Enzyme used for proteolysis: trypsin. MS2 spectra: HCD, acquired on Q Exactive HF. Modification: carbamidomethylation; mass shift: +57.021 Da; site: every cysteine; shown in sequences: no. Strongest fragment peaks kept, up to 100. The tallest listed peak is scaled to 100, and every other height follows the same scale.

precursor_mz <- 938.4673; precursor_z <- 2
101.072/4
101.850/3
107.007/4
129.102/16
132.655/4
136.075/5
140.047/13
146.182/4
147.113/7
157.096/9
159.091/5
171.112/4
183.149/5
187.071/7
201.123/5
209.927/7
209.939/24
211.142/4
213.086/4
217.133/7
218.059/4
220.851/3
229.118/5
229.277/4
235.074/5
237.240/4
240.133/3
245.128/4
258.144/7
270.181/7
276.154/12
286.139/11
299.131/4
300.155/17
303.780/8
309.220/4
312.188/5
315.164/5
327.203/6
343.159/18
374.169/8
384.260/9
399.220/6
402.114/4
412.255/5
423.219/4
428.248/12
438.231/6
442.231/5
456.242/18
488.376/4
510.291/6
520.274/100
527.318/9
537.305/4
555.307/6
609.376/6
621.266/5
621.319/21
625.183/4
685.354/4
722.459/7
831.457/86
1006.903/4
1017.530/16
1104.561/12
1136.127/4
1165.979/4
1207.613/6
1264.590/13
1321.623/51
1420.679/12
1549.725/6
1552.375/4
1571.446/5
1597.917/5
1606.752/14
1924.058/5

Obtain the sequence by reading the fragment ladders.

From precursor m/z 938.4673 and charge 2+, the neutral mass comes to 1874.920 Da.

y series (read from the C-terminus; start 19.018, water plus a proton):
y1 147.113: +128.095 = K
y2 276.154: +129.041 = E
y3 423.219: +147.065 = F
y4 520.274: +97.055 = P
y5 621.319: +101.045 = T
y7 831.457: +210.138 = a gap that fits L/I + P (order open)
y8 1017.530: +186.073 = W
y9 1104.561: +87.031 = S
y10 1264.590: +160.029 = C(+57.02)
y11 1321.623: +57.033 = G
y12 1420.679: +99.056 = V
y13 1549.725: +129.046 = E
y14 1606.752: +57.027 = G
From the last y ion up to MH+: 269.18 = a gap that fits L/I + R (order open)

For the b series, read from the N-terminus and start from a proton (1.007):
b? 157.096: +156.089 = a gap that fits R, or G + V (order open)
b? 270.181: +113.085 = L/I
b? 327.203: +57.022 = G
b? 456.242: +129.039 = E
b? 555.307: +99.065 = V

What the steps support is (156.089 Da)LGEVGCSW(210.138 Da)TPFEK; they leave the rest open. L is written for L/I.

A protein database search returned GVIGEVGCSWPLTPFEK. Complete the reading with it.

156.089 = GV (calculated 156.090)
210.138 = PL (calculated 210.137)
The whole peptide comes to 1874.924 Da, against 1874.920 measured.

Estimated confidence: confident, 99%
Assignments: [(147.11, "y1"), (276.15, "y2"), (423.22, "y3"), (520.27, "y4"), (621.32, "y5"), (831.46, "y7"), (1017.53, "y8"), (1104.56, "y9"), (1264.59, "y10"), (1321.62, "y11"), (1420.68, "y12"), (1549.73, "y13"), (1606.75, "y14"), (157.10, "b2"), (270.18, "b3"), (327.20, "b4"), (456.24, "b5"), (555.31, "b6"), (258.14, "y2-H2O"), (438.23, "b5-H2O"), (537.31, "b6-H2O"), (129.10, "a2"), (428.25, "a5"), (527.32, "a6"), (171.11, "internal-IG"), (183.15, "internal-PL-CO"), (187.07, "internal-GE"), (201.12, "internal-EV-CO"), (211.14, "internal-PL"), (217.13, "internal-PF-CO"), (218.06, "internal-GC"), (229.12, "internal-EV"), (245.13, "internal-PF"), (286.14, "internal-GEV"), (300.16, "internal-IGE"), (312.19, "internal-PLT"), (343.16, "internal-GEVG"), (374.17, "internal-PFE"), (399.22, "internal-VIGE"), (685.35, "internal-PLTPFE"), (159.09, "immonium W")]